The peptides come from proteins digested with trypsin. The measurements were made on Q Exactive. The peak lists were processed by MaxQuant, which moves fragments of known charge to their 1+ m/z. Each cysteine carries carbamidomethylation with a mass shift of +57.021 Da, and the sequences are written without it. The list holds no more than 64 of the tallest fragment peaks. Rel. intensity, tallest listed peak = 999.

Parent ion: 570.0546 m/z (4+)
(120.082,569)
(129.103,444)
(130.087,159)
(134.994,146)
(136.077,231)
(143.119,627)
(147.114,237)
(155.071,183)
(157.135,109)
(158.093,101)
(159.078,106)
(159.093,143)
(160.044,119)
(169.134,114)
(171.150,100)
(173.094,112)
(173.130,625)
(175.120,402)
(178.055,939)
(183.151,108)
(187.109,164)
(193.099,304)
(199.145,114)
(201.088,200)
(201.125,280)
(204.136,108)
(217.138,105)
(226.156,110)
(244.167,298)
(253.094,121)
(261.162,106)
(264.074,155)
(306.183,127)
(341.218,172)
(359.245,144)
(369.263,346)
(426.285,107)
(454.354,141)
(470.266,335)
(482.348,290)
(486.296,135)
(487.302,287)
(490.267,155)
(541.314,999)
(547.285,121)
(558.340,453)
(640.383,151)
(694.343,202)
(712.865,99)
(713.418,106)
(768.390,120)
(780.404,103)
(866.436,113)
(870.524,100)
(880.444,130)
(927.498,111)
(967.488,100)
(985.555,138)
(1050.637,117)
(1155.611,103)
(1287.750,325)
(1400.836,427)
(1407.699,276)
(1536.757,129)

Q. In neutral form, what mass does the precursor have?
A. 2276.189 Da, obtained as 4 × (m/z − 1.00728).

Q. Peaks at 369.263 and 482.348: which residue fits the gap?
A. Delta = 113.085; match: leucine or isoleucine (L/I) (residue mass 113.084).

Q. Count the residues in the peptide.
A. The peptide has 21 residues.

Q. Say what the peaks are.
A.
175.120 → y1 +R
359.245 → y3 +AI
487.302 → y4 +Q
558.340 → y5 +A
870.524 → y8 +QAL
985.555 → y9 +D
369.263 → b3 +RIV
482.348 → b4 +I
927.498 → b9
1155.611 → b11 +ID
1407.699 → b13 +HD
768.390 → b14++ +Q
158.093 → y1-NH3
541.314 → y5-NH3
454.354 → a4

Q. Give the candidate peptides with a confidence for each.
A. RIVITGDGDIDHDQALAQAIR, probability 0.99

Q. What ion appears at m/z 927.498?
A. The peak at m/z 927.498 is the ion b9, which here means the first 9 residues (RIVITGDGD), charge 1+.